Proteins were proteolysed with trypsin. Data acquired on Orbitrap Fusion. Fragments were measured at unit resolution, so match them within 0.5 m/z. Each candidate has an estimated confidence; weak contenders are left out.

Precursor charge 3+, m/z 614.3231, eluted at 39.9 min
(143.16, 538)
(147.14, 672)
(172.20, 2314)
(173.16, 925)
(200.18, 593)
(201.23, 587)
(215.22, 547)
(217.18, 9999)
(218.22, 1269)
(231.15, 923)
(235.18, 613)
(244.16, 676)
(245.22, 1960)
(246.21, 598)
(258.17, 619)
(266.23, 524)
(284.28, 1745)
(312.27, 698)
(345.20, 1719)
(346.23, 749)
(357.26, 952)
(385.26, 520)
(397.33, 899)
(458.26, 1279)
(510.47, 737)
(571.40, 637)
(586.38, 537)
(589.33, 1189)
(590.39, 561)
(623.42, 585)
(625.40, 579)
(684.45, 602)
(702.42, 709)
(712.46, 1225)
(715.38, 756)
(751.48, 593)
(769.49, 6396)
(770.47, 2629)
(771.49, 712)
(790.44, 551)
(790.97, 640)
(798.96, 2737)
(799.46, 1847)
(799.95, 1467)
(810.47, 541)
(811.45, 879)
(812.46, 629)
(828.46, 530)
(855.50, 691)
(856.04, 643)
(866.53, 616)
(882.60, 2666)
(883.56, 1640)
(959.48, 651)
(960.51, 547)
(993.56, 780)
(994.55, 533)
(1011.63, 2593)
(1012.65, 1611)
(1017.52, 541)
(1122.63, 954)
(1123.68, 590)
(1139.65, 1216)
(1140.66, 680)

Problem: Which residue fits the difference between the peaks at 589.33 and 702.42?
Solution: They sit 113.09 apart, and that matches leucine or isoleucine (L/I) (residue mass 113.08).

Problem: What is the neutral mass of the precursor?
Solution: Using (m/z − 1.00728) × 3, the mass is 1839.947 Da.

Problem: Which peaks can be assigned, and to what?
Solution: [(147.14, "y1"), (284.28, "y2"), (397.33, "y3"), (510.47, "y4"), (625.40, "y5"), (712.46, "y6"), (769.49, "y7"), (385.26, "y7 2+"), (882.60, "y8"), (1011.63, "y9"), (1139.65, "y10"), (798.96, "y14 2+"), (855.50, "y15 2+"), (245.22, "b2"), (589.33, "b5"), (702.42, "b6"), (959.48, "b8"), (266.23, "y2-H2O"), (751.48, "y7-H2O"), (993.56, "y9-H2O"), (1122.63, "y10-NH3"), (458.26, "b4-NH3"), (217.18, "a2"), (590.39, "b5 M+1"), (770.47, "y7 M+1"), (883.56, "y8 M+1"), (1012.65, "y9 M+1"), (1123.68, "y10-NH3 M+1"), (1140.66, "y10 M+1")]

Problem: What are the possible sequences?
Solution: MITENLQEIGSDILHK (99%)

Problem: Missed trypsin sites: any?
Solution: None were missed.